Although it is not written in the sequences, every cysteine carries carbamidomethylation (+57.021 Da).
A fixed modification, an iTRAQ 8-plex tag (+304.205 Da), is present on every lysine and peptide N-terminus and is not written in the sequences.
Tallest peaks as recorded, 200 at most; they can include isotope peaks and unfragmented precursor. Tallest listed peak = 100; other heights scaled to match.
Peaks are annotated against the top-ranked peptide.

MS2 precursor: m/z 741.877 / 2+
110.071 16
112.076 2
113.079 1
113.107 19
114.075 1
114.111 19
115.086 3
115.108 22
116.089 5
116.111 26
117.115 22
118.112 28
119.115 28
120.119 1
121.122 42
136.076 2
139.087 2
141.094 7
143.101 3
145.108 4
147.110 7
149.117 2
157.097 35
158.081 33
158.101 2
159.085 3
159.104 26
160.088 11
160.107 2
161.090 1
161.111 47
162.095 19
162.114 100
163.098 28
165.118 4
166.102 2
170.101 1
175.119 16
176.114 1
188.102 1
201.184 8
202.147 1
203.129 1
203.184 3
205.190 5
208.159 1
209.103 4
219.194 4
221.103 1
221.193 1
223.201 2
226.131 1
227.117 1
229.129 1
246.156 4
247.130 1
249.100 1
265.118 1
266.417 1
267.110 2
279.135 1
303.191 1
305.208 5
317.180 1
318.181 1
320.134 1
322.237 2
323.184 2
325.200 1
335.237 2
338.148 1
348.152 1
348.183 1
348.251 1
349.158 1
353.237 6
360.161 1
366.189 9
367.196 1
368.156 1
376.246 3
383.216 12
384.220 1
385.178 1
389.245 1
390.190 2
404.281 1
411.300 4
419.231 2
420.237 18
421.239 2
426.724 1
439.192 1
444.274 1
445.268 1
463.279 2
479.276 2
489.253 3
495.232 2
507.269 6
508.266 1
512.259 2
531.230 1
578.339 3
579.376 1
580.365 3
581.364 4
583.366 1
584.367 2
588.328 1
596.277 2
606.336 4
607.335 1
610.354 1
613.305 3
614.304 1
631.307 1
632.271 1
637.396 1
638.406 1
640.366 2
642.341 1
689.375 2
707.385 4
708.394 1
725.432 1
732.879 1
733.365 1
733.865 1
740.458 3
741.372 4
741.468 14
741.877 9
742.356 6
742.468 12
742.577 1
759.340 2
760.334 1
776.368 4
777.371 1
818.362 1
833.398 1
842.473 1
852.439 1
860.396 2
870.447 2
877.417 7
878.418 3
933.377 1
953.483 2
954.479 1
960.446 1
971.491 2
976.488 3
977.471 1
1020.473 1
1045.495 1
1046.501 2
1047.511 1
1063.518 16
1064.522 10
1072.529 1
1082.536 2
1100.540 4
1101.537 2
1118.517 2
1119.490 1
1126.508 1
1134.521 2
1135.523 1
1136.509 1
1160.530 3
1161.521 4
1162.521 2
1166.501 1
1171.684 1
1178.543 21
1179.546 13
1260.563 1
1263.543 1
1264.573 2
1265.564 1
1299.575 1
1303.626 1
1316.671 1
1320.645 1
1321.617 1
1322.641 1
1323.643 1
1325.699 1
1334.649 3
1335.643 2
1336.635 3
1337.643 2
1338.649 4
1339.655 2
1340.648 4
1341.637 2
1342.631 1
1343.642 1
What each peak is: 175.12 y1 +R, 246.16 y2 +A, 383.22 y3 +H, 512.26 y4 +E, 613.31 y5 +T, 776.37 y6 +Y, 877.42 y7 +T, 976.49 y8 +V, 1063.52 y9 +S, 420.24 b1 +D, 507.27 b2 +S, 606.34 b3 +V, 707.39 b4 +T, 870.45 b5 +Y, 971.49 b6 +T, 1100.54 b7 +E, 229.13 y2-NH3, 366.19 y3-NH3, 495.23 y4-NH3, 596.28 y5-NH3, 759.34 y6-NH3, 860.40 y7-NH3, 1045.50 y9-H2O, 1046.50 y9-NH3, 489.25 b2-H2O, 588.33 b3-H2O, 689.38 b4-H2O, 852.44 b5-H2O, 953.48 b6-H2O, 1082.54 b7-H2O, 479.28 a2, 578.34 a3, 732.88 parent-H2O^2, 733.37 parent-NH3^2, 741.88 parent^2, 320.13 internal-EHA-H2O, 338.15 internal-EHA, 368.16 internal-TEH, 439.19 internal-TEHA, 110.07 H immonium, 136.08 Y immonium, 113.11 reporter ion, 114.11 reporter ion, 115.11 reporter ion, 116.11 reporter ion, 117.12 reporter ion, 118.11 reporter ion, 119.12 reporter ion, 120.12 reporter ion, 121.12 reporter ion, 367.20 y3-NH3 iso1, 384.22 y3 iso1, 421.24 b1 iso1, 607.34 b3 iso1, 614.30 y5 iso1, 708.39 b4 iso1, 733.87 parent-NH3^2 iso1, 777.37 y6 iso1, 878.42 y7 iso1, 954.48 b6-H2O iso1, 1047.51 y9-NH3 iso1, 1064.52 y9 iso1, 1101.54 b7 iso1
Candidates, best first:
#1 DSVTYTEHAR | firm
Formula: C56[13C]7H99N18[15N]O22
Intensity explained: 41%
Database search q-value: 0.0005
Organism: Phaeodactylum tricornutum
Measured neutral mass: 1481.739 Da
Order taken from the database: none

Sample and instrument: Material from Phaeodactylum tricornutum was analysed. Sample conditions: material: cells. Digestion protease: trypsin. Instrument: LTQ Orbitrap Velos.